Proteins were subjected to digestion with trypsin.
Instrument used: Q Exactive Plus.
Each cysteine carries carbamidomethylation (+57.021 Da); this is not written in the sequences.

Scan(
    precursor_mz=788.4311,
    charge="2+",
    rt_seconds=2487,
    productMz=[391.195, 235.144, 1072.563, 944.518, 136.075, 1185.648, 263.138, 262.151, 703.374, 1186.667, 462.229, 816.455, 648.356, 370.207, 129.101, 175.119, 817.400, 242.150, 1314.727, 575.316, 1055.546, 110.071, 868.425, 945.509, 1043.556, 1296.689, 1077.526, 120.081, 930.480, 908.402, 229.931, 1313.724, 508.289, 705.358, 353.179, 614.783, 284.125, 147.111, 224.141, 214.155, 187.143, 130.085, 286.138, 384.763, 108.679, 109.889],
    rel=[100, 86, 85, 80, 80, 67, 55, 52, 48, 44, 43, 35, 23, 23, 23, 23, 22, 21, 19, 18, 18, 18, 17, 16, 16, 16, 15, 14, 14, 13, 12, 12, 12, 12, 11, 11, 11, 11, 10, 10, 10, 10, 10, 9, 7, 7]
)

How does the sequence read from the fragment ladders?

Since the precursor at m/z 788.4311 has charge 2+, its neutral mass is 1574.848 Da.

y series (read from the C-terminus; start 19.018, water plus a proton):
y1 175.119: +156.101 = R
y2 262.151: +87.032 = S
y4 462.229: +200.078 = possibly A + E
y5 575.316: +113.087 = L/I
y6 703.374: +128.058 = Q
y7 816.455: +113.081 = L/I
y8 944.518: +128.063 = Q
y9 1072.563: +128.045 = Q
y11 1313.724: +241.161 = possibly K + L/I, or L/I + Q
Between the last y ion and the whole peptide (MH+): 262.13 = possibly V + Y

b ladder (N-terminus first), start = proton (1.007):
b2 263.138: +262.131 = possibly V + Y
b3 391.195: +128.057 = Q
b ion 1185.648: +794.453 = an open gap
Between the last b ion and the whole peptide (MH+ - H2O): 372.20 = an open gap

From b 391.195, y 1072.563 and the neutral mass: 113.10 = L/I
From b 1185.648, y 462.229 and the neutral mass: 71.01 = A
From b 1185.648, y 262.151 and the neutral mass: 129.06 = E

These singly charged ions give only part of the sequence: [gap 262.131]QLQQLQLAESR. Read L as L or I.

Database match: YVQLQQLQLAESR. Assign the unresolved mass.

The gap of 262.131 is YV, calculated 262.132.
Total: 1574.842 Da calculated, 1574.848 Da from the precursor.

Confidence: firm, 99%
What each peak is: 136.08 [imm. Y] | 175.12 [y1] | 214.16 [int(QL-CO)] | 235.14 [a2] | 242.15 [int(QL)] | 262.15 [y2] | 263.14 [b2] | 370.21 [int(QLQ)] | 391.20 [b3] | 462.23 [y4] | 575.32 [y5] | 648.36 [y11-H2O++] | 703.37 [y6] | 816.46 [y7] | 944.52 [y8] | 1055.55 [y9-NH3] | 1072.56 [y9] | 1185.65 [b10] | 1296.69 [b11-H2O] | 1313.72 [y11] | 1314.73 [b11]